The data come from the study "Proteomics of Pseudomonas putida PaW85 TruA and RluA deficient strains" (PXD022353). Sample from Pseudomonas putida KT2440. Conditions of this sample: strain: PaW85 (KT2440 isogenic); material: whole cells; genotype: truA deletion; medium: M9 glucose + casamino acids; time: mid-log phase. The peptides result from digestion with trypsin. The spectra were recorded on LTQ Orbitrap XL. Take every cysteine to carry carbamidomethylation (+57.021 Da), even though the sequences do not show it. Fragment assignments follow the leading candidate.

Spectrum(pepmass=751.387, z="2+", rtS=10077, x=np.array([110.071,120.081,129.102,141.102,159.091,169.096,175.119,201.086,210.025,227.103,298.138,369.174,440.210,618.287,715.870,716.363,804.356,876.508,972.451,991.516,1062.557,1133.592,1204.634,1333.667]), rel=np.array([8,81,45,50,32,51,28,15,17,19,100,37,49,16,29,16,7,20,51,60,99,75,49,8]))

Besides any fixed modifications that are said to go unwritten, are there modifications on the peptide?
No, none.

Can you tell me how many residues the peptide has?
Its length is 15 residues.

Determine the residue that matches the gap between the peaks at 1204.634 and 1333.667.
A difference of 129.033 is observed; it matches glutamate (E), residue mass 129.043.

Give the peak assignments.
175.119 y1 +R
876.508 y8
991.516 y9 +D
1062.557 y10 +A
1133.592 y11 +A
1204.634 y12 +A
1333.667 y13 +E
715.870 y14++ +P
169.096 b2 +AP
298.138 b3 +E
369.174 b4 +A
440.210 b5 +A
141.102 a2
201.086 EA internal
227.103 PE internal

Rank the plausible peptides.
APEAAADTTMAALLR (confident, 99%)